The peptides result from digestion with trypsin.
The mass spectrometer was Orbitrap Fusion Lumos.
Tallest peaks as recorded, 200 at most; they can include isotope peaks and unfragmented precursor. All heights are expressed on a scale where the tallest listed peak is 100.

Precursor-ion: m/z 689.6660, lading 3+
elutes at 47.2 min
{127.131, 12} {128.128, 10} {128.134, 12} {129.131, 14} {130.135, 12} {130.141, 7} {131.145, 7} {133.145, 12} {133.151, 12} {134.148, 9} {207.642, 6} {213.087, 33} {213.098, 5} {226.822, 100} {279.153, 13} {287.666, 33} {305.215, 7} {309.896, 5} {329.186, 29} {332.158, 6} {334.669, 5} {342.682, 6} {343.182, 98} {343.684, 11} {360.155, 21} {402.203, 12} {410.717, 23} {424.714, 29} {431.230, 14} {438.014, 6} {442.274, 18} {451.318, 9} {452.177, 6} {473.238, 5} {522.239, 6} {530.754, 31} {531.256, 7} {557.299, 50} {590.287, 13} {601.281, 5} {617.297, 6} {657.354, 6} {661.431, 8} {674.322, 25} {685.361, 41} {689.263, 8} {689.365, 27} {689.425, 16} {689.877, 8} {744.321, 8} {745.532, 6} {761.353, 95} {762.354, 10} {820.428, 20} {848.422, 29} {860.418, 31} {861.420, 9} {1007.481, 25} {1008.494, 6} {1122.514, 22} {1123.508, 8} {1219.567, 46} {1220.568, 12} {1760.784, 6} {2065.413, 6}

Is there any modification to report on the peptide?
Yes, it has a TMTpro tag on the N-terminus.

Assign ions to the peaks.
y3+: 431.230
y5+: 617.297
y6+: 674.322
y7+: 761.353
y8+: 860.418
y9+: 1007.481
y10+: 1122.514
y11+: 1219.567
b1+: 442.274
b2+: 557.299
b2++: 279.153
b3+: 685.361
b3++: 343.182
b4+: 848.422
b4++: 424.714
b5++: 473.238
b6++: 530.754
y7-NH3+: 744.321
y11-H2O++: 601.281
b3-NH3++: 334.669
b6-NH3++: 522.239
a4+: 820.428
internal PD: 213.087
internal PDF: 360.155
whole tag: 305.215
reporter: 127.131
reporter: 128.128
reporter: 128.134
reporter: 129.131
reporter: 130.135
reporter: 130.141
reporter: 131.145
reporter: 133.145
reporter: 133.151
reporter: 134.148
b3++ isotope: 343.684
b6++ isotope: 531.256
y7+ isotope: 762.354
y8+ isotope: 861.420
y10+ isotope: 1123.508
y11+ isotope: 1220.568

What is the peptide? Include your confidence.
(tmtpro)-HDQYPDFVSGGEQQR (confidence 99%)